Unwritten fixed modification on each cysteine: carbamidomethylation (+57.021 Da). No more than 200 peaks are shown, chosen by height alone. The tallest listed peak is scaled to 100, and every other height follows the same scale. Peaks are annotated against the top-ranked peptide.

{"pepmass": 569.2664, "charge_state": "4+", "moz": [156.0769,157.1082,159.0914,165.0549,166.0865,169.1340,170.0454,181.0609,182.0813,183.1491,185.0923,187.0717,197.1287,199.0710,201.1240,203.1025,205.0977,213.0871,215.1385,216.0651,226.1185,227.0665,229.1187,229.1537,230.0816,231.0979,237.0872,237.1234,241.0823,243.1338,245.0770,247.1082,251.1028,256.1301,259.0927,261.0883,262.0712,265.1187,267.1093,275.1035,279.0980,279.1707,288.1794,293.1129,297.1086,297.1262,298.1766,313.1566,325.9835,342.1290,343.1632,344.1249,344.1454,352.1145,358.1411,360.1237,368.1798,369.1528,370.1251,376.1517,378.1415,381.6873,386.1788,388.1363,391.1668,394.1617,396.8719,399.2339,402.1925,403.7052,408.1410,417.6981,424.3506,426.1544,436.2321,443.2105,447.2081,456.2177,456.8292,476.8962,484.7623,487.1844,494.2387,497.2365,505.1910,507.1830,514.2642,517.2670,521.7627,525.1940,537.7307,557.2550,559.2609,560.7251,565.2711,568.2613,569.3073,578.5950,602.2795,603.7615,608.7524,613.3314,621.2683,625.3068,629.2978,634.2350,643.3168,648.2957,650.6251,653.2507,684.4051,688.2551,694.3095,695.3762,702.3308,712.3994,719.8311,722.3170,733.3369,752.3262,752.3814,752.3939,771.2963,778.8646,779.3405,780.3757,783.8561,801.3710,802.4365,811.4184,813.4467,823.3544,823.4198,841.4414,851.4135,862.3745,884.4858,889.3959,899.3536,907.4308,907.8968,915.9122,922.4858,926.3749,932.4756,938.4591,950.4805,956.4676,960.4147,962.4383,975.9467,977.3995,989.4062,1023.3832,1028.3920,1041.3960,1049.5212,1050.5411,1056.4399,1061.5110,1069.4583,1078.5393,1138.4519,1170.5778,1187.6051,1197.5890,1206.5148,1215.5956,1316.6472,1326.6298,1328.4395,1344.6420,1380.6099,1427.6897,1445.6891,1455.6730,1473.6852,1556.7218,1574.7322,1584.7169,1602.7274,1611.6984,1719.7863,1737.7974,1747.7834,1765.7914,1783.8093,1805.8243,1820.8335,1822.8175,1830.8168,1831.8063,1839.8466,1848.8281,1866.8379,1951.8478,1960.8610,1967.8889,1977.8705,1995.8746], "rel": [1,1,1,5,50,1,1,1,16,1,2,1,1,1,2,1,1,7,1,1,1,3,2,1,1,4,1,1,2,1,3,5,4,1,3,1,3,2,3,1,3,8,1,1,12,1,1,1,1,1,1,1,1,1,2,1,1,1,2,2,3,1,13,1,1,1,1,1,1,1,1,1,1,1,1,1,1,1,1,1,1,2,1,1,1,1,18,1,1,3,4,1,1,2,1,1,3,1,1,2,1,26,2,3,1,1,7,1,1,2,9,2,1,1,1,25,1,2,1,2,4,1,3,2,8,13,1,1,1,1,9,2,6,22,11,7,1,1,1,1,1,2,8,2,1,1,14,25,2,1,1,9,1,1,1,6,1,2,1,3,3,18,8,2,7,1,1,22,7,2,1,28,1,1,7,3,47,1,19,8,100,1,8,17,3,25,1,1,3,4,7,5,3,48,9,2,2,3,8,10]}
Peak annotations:
- y1, 166.0865
- y2, 279.1707
- y6, 801.3710
- b3, 386.1788
- b5, 643.3168
- b6, 780.3757
- b7, 851.4135
- b8, 950.4805
- b9, 1078.5393
- b10, 1215.5956
- b11, 1344.6420
- b12, 1473.6852
- b13, 1602.7274
- b14, 1765.7914
- b15, 1866.8379
- b16, 1995.8746
- b3-NH3, 369.1528
- b5-H2O, 625.3068
- b5-H2O^2+, 313.1566
- b6-H2O^2+, 381.6873
- b7-NH3^2+, 417.6981
- b8-H2O, 932.4756
- b9-NH3, 1061.5110
- b10-H2O, 1197.5890
- b11-H2O, 1326.6298
- b12-H2O, 1455.6730
- b13-H2O, 1584.7169
- b14-H2O, 1747.7834
- b15-H2O, 1848.8281
- b16-H2O, 1977.8705
- a6, 752.3814
- a7, 823.4198
- a8, 922.4858
- a9, 1050.5411
- a10, 1187.6051
- a11, 1316.6472
- a12, 1445.6891
- a13, 1574.7322
- a14, 1737.7974
- a16, 1967.8889
- internal TE-CO, 203.1025
- internal TE-H2O, 213.0871
- internal EL-CO, 215.1385
- internal TE, 231.0979
- internal YT-CO, 237.1234
- internal EE-H2O, 241.0823
- internal EL, 243.1338
- internal YT-H2O, 247.1082
- internal EE, 259.0927
- internal YT, 265.1187
- internal EH, 267.1093
- internal EY-H2O, 275.1035
- internal EY, 293.1129
- internal EEE-H2O, 370.1251
- internal EYT-H2O, 376.1517
- internal EEE, 388.1363
- internal EYT, 394.1617
- internal HAVQ, 436.2321
- internal VQHE, 494.2387
- internal HEEE, 525.1940
Likeliest peptide: RNDKEHAVQHEEEYTELF, very high
Formula: C98H144N28O35 | Monoisotopic mass: 2273.0349 Da | Precursor mass error: +0.7 ppm | Intensity explained: 60% | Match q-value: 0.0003 | Species: Caenorhabditis elegans | Order not fixed by the main ion series: R1-D3, K4-E5

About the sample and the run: Taxon: Caenorhabditis elegans. The study asks whether the disordered C-terminal domain of the synaptonemal complex protein SYP-4 carries phosphorylation sites that regulate meiotic crossovers in C. elegans. HA-tagged SYP-4 was immunoprecipitated from meiotic nuclei of synchronised young adults (three biological replicates; two trypsin-digested, one chymotrypsin-digested) and analysed for phosphosites. There are no treatment or genotype comparisons. The sample: strain: syp-4::ha(ie29); gfp::cosa-1(meIs8); genotype: HA-tagged SYP-4, GFP-tagged COSA-1; material: meiotic nuclei from germline; time: young adult (48 hours after L1); medium: peptone-enriched nematode growth medium with E. coli OP50; treatment: bait: anti-HA antibody (SYP-4::HA); extract: anti-HA immunoprecipitation, in-gel digestion. The sample was digested using chymotrypsin.